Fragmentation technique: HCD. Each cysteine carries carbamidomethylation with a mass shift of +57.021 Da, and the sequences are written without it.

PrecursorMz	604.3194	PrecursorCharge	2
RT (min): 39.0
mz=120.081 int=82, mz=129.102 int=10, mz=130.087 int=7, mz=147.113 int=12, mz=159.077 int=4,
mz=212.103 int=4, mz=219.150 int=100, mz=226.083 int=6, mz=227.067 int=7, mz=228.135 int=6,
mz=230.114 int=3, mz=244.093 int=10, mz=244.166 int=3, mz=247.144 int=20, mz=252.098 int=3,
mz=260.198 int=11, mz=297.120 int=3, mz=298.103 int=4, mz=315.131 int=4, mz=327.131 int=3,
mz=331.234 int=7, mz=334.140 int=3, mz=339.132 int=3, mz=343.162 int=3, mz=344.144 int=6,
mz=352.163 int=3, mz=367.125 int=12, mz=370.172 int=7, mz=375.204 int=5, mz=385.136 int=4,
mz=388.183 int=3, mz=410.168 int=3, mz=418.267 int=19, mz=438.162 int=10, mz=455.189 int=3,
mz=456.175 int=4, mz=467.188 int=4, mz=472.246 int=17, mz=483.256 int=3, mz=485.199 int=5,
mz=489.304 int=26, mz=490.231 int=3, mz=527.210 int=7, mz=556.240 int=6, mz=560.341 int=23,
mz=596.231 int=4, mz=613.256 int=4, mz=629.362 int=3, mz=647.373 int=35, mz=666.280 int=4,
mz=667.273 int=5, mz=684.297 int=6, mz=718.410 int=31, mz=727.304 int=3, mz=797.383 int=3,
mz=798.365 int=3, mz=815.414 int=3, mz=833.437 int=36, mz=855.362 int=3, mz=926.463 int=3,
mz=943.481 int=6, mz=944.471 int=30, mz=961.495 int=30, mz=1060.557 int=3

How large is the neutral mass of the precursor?
With 1.00728 as the proton mass, (m/z − 1.00728) × 2 = 1206.624 Da.

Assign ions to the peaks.
120.081: imm(F), 129.102: y1-H2O, 130.087: y1-NH3, 147.113: y1, 159.077: AS internal, 212.103: ASA-H2O internal, 219.150: a2, 228.135: VQ internal, 230.114: ASA internal, 244.093: QD internal, 247.144: b2, 260.198: y2, 315.131: QDA internal, 331.234: y3, 343.162: VQD internal, 375.204: b3, 418.267: y4, 472.246: y10-H2O++, 489.304: y5, 490.231: b4, 560.341: y6, 629.362: y7-H2O, 647.373: y7, 718.410: y8, 833.437: y9, 943.481: y10-H2O, 944.471: y10-NH3, 961.495: y10, 1060.557: y11

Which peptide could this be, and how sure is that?
FVQDASAASALK (prob. 99%)

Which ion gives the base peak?
The ion a2 accounts for m/z 219.150: the first 2 residues (FV), charge 1+, minus CO.